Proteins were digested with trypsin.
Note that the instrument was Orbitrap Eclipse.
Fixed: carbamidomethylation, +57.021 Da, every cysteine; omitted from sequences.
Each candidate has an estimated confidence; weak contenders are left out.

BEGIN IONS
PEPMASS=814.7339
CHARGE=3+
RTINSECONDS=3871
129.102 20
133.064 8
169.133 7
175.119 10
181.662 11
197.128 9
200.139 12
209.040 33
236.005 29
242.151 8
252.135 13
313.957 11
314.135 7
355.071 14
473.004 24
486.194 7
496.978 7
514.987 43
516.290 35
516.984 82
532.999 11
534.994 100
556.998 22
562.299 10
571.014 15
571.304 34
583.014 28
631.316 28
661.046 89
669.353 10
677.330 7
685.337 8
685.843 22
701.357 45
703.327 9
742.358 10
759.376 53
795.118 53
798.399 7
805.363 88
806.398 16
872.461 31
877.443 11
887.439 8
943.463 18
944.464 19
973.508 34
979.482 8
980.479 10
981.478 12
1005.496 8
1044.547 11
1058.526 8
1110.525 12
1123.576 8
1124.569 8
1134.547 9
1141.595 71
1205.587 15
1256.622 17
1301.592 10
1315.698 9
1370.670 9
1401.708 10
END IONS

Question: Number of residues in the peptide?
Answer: 24 residues in total.

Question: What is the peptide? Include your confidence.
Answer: AAVGTTSDINQQDPATLQDGGNLR, probability 0.99

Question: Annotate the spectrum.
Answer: 175.119 is y1; 242.151 is b3; 486.194 is internal-NQQD; 516.290 is y5; 562.299 is y11-H2O++; 571.304 is y11++; 631.316 is y6; 703.327 is b8; 742.358 is y7-NH3; 759.376 is y7; 798.399 is b9-H2O; 872.461 is y8; 973.508 is y9; 1044.547 is y10; 1058.526 is b11; 1123.576 is y11-H2O; 1124.569 is y11-NH3; 1141.595 is y11; 1256.622 is y12; 1301.592 is b13
Apparently also in the isolation window: NLPVAEQAGQVEM(ox)VK (2+), giving 877.443 is y8; 1134.547 is y10; 1205.587 is y11; 1401.708 is y13